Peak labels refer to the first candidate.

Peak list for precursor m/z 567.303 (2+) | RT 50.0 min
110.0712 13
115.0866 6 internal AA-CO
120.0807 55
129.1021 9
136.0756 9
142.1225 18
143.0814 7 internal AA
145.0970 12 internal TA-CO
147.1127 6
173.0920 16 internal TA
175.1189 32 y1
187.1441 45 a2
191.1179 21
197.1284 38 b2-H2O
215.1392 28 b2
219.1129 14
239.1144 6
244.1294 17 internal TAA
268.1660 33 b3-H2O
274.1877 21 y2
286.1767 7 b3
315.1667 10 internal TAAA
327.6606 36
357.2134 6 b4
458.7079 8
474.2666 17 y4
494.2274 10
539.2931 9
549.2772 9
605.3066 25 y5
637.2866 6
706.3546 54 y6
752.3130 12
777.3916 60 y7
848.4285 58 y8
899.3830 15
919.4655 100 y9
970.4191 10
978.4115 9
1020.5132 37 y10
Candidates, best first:
1. ITAAATMAEVR	99%
Modifications: none | Elemental formula: C47H84N14O16S | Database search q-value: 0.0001 | From protein: Tryptophan--tRNA ligase (trpS, A0A857DHP7) | Position in protein: 309-319 | Species: Dehalobacter restrictus | Residues whose order the peaks leave open: A8-E9

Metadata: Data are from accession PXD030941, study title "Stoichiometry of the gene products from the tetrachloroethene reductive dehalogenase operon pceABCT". Species: Dehalobacter restrictus. The sample was digested using trypsin. Which instrument and fragmentation? Orbitrap Exploris 480 and HCD.